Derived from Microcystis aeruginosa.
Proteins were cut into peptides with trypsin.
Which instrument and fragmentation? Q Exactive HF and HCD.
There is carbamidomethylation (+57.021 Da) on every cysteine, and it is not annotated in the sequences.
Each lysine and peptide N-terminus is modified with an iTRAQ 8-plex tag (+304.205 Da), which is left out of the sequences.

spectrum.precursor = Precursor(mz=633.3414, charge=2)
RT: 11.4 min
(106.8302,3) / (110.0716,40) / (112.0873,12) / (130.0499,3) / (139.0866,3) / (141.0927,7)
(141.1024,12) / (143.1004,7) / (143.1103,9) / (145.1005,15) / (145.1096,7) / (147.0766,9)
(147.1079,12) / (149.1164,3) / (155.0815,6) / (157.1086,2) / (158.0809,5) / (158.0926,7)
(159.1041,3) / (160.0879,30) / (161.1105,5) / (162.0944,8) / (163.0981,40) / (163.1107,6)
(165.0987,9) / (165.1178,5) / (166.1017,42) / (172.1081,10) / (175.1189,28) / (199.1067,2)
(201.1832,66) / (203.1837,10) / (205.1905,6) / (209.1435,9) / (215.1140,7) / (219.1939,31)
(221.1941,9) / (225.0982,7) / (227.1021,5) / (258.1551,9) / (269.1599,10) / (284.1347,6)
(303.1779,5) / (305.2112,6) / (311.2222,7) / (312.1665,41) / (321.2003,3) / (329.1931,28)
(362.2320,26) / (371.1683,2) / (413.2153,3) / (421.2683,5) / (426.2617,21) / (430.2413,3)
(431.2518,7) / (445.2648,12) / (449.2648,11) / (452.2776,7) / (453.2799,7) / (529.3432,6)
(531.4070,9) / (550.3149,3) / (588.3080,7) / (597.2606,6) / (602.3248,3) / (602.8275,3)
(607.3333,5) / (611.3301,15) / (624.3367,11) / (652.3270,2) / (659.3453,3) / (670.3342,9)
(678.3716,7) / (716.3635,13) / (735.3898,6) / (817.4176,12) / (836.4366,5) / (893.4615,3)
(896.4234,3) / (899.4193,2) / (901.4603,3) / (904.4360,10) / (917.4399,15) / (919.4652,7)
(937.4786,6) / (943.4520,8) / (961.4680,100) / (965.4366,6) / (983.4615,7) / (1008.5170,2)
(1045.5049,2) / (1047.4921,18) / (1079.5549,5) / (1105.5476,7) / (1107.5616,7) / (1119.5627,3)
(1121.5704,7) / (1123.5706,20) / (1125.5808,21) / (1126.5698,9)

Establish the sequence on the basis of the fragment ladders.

The precursor is at m/z 633.3414, its charge is 2+, and its neutral mass is 1264.668 Da.

y series, read from the C-terminus, starting from water plus a proton (19.018):
y1 175.1189: +156.1011 = R
y3 329.1931: +154.0742 = possibly G + P
y4 430.2413: +101.0482 = T
y6 588.3080: +158.0667 = possibly A + S, or G + T
y7 659.3453: +71.0373 = A
y8 716.3635: +57.0182 = G
y9 817.4176: +101.0541 = T
y10 904.4360: +87.0184 = S
Step from the last y ion to MH+: 361.24 = G with the terminal +304.21

b ions, from the N-terminus, starting at a proton (1.007):
b1 362.2320: +361.2247 = G with the terminal +304.21
b2 449.2648: +87.0328 = S
b3 550.3149: +101.0501 = T
b4 607.3333: +57.0184 = G
b5 678.3716: +71.0383 = A
b6 735.3898: +57.0182 = G
b7 836.4366: +101.0468 = T
b8 937.4786: +101.0420 = T
The gap from the last b ion to the whole peptide (MH+, less water) is 310.19, which corresponds to a gap, not read here

That gives GSTGAGTT{154.0742}R; these steps do not settle the rest.

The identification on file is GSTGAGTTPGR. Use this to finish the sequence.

Gap 154.0742 -> PG (154.074)
Peptide mass: 1264.668 Da (calculated).

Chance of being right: 99%
Ion assignments: 112.0873: R-17 immonium | 157.1086: y1-18 | 158.0926: y1-17 | 175.1189: y1 | 215.1140: y2-17 | 305.2112: whole tag | 312.1665: y3-17 | 329.1931: y3 | 362.2320: b1 | 413.2153: y4-17 | 421.2683: a2 | 430.2413: y4 | 431.2518: b2-18 | 449.2648: b2 | 550.3149: b3 | 588.3080: y6 | 607.3333: b4 | 624.3367: parent-18^2+ | 659.3453: y7 | 678.3716: b5 | 716.3635: y8 | 735.3898: b6 | 817.4176: y9 | 836.4366: b7 | 904.4360: y10 | 919.4652: b8-18 | 937.4786: b8